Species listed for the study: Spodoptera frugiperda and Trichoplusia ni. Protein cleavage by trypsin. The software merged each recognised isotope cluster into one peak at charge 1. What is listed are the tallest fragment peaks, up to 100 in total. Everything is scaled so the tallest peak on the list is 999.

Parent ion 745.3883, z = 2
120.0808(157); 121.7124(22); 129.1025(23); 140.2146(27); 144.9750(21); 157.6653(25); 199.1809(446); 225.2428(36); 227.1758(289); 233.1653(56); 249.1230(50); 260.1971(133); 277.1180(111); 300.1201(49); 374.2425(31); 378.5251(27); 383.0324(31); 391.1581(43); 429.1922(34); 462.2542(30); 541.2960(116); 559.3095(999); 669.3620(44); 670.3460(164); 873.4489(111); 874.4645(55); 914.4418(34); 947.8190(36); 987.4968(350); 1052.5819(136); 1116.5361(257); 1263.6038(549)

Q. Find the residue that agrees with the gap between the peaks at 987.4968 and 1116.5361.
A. The interval measures 129.0393 and matches glutamate (E), residue mass 129.0426.

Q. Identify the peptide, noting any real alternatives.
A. ILFENWQPSDLK
ID confidence: very strong
Runners-up: -

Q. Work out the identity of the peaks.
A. y5 (559.31) | y10 (1263.60) | a2 (199.18) | y8 (987.50) | b2 (227.18) | y9 (1116.54) | y6-NH3 (670.35) | immonium F (120.08) | y2 (260.20) | y5-H2O (541.30) | int. FE (277.12) | y7 (873.45) | int. FE-CO (249.12) | int. PSD (300.12) | y6-H2O (669.36) | b7-NH3 (914.44) | int. NWQ (429.19) | b3 (374.24) | y4 (462.25) | y1-H2O (129.10)

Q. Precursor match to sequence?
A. Theoretical m/z = 745.3879, thus error = +0.5 ppm.